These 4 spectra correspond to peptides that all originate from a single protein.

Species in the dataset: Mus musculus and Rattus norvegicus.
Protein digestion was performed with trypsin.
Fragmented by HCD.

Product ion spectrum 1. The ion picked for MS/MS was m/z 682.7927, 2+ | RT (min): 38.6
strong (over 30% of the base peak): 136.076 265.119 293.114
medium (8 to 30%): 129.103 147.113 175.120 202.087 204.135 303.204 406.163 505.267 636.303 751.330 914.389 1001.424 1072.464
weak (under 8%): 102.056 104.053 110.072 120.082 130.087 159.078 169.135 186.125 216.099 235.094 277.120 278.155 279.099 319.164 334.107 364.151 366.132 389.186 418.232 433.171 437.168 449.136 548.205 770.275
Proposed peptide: YEASYDMSDVGK, confident, 99%
Annotated peaks: Imm-E = 102.056 | Imm-M = 104.053 | y1-H2O = 129.103 | y1-NH3 = 130.087 | Imm-Y = 136.076 | y1 = 147.113 | AS internal = 159.078 | y2-H2O = 186.125 | y2 = 204.135 | a2 = 265.119 | YD internal = 279.099 | b2 = 293.114 | y3 = 303.204 | DMS internal = 334.107 | b3 = 364.151 | SYD internal = 366.132 | y4 = 418.232 | b4-H2O = 433.171 | ASYD internal = 437.168 | DMSD internal = 449.136 | y5 = 505.267 | y6 = 636.303 | y7 = 751.330 | y8 = 914.389 | y9 = 1001.424 | y10 = 1072.464

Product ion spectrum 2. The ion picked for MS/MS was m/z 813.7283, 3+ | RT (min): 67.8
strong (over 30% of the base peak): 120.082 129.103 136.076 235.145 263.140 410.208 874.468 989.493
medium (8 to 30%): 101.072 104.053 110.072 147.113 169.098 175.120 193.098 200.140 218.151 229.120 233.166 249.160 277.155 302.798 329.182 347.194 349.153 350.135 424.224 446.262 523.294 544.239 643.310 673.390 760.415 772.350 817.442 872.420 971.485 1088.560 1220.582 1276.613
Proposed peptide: VYFIYEGYQGMVDGGSNIVEAK, confident, 99%
Annotated peaks: Imm-Q = 101.072 | Imm-M = 104.053 | Imm-F = 120.082 | y1-H2O = 129.103 | Imm-Y = 136.076 | y1 = 147.113 | y2-H2O = 200.140 | y2 = 218.151 | VE internal = 229.120 | a2 = 235.145 | IY-CO internal = 249.160 | b2 = 263.140 | IY internal = 277.155 | y3-H2O = 329.182 | y3 = 347.194 | GYQ internal = 349.153 | YEG internal = 350.135 | b3 = 410.208 | YFI internal = 424.224 | y4 = 446.262 | b4 = 523.294 | y6 = 673.390 | y7 = 760.415 | y8 = 817.442 | b7 = 872.420 | y9 = 874.468 | y10-H2O = 971.485 | y10 = 989.493 | y11 = 1088.560 | y13 = 1276.613

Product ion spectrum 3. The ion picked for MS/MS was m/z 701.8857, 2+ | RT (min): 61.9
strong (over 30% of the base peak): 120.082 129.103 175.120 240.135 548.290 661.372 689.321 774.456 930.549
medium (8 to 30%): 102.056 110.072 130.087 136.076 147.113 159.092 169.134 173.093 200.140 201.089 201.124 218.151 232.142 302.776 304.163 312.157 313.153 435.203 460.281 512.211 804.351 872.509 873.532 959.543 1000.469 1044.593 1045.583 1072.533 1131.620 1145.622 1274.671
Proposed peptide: KEWSGLLEELAK, confident, 99%
Annotated peaks: Imm-E = 102.056 | y1-H2O = 129.103 | y1-NH3 = 130.087 | y1 = 147.113 | Imm-W = 159.092 | y2-H2O = 200.140 | y2-NH3 = 201.124 | y2 = 218.151 | b2-H2O = 240.135 | y4 = 460.281 | y8 = 872.509 | y9 = 959.543 | b9 = 1072.533 | y10 = 1145.622 | y11 = 1274.671

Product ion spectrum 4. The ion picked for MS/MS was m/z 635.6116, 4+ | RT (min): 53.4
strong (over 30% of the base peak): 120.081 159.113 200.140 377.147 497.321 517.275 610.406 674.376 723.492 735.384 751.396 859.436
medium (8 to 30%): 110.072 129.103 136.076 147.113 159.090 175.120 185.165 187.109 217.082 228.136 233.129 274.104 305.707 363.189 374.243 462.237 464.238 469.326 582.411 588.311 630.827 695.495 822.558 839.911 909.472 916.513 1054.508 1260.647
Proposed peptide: RLNIIIVSEGAIDTQNKPITSEK, confident, 99%
Annotated peaks: y1-H2O = 129.103 | y1 = 147.113 | VS-CO internal = 159.113 | VS internal = 187.109 | LN-CO internal = 200.140 | SE internal = 217.082 | LN internal = 228.136 | SEG internal = 274.104 | b5++ = 305.707 | y3 = 363.189 | y4 = 464.238 | a4 = 469.326 | b4 = 497.321 | a5 = 582.411 | b5 = 610.406 | y11++ = 630.827 | y6 = 674.376 | a6 = 695.495 | b6 = 723.492 | y14++ = 751.396 | b7 = 822.558 | y16++ = 859.436 | y8 = 916.513 | y11 = 1260.647

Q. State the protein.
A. ATP-dependent 6-phosphofructokinase, platelet type (Pfkp, P47860, Rattus norvegicus).

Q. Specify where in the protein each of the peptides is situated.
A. VYFIYEGYQGMVDGGSNIVEAK (57-78), KEWSGLLEELAK (139-150), RLNIIIVSEGAIDTQNKPITSEK (265-287), YEASYDMSDVGK (764-775).

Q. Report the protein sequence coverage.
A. 9%, that is 69 of 788 residues.